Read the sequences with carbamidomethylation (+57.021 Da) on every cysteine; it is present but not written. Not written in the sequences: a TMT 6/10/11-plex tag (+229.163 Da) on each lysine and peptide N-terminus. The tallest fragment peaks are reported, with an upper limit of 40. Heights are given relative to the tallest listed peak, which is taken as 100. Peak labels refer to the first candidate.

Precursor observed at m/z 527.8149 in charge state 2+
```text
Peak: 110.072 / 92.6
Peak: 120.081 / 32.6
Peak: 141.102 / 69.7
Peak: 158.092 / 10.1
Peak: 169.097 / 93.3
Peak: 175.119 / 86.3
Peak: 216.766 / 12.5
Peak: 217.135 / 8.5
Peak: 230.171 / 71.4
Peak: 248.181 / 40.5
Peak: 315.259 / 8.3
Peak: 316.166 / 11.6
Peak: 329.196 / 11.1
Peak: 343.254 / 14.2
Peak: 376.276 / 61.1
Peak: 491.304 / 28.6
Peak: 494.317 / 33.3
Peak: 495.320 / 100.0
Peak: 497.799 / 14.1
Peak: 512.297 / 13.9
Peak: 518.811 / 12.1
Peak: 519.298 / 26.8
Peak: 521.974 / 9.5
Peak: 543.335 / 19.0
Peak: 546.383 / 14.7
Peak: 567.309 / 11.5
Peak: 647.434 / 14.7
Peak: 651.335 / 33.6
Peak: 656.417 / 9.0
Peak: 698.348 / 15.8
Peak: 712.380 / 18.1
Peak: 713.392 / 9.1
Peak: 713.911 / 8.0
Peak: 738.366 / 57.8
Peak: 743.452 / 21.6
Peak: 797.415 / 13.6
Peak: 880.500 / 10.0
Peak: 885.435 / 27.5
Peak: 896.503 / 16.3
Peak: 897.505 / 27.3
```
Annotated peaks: 175.119 y1, 512.297 y4, 712.380 y6, 343.254 b1, 543.335 b3, 656.417 b4, 743.452 b5, 880.500 b6, 158.092 y1-NH3, 315.259 a1, 518.811 precursor-H2O(2+), 519.298 precursor-NH3(2+), 110.072 imm. H, 230.171 whole tag
Likeliest peptide: LAEISHR
Confidence: confident, 98%
Modified residues: only the fixed ones | Theoretical neutral mass: 1053.6134 Da | Intensity explained: 35% | Bond coverage: 5 of 6 | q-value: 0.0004 | Precursor neutral mass: 1053.615 Da

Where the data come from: Material from Rattus norvegicus was analysed. The sample: material: adenohypophysis; multiplexed conditions: negative control and GnRH (gonadorelin) treated. Peptides were produced with trypsin as the protease. Mass spectrometer Q Exactive HF, fragmentation HCD.